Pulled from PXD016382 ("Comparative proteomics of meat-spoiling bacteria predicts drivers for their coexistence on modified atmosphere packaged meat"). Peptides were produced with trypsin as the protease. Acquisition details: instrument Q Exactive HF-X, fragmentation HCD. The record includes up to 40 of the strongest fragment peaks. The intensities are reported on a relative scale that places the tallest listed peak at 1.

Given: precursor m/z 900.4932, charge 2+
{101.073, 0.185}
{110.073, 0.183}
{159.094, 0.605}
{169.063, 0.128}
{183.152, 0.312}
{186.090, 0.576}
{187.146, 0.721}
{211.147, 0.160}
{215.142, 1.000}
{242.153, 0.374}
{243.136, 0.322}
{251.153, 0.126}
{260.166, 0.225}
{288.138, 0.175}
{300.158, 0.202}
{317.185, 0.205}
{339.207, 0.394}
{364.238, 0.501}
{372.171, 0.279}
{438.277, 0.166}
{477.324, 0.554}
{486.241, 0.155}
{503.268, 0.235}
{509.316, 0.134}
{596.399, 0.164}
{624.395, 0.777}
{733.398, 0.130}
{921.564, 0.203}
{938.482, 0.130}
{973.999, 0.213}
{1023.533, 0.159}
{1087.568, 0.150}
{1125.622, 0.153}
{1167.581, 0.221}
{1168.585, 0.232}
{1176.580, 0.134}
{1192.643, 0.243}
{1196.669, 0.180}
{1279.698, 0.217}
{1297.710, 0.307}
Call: LIHLFPSIGM[Oxidation]ATWGQL - almost certain, 99%
Mods: oxidation on M10 | Calculated monoisotopic mass: 1798.9440 Da | Cleavages seen: 9 of 15 | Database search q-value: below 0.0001 | Observed mass: 1798.972 Da | Order not fixed by the main ion series: L1-H3, P6-I8, G9-M10, Q15-L16
Annotation: 101.073 (immonium Q), 110.073 (immonium H), 159.094 (immonium W), 186.090 (internal GQ), 242.153 (y2-H2O), 243.136 (y2-NH3), 251.153 (internal IH), 260.166 (y2), 288.138 (internal TW), 300.158 (y3-NH3), 317.185 (y3), 364.238 (b3), 372.171 (internal WGQ), 477.324 (b4), 486.241 (y4-NH3), 503.268 (y4), 596.399 (a5), 624.395 (b5), 733.398 (b13-H2O 2+), 921.564 (b8), 1125.622 (b10), 1176.580 (y11), 1196.669 (b11), 1279.698 (b12-H2O), 1297.710 (b12)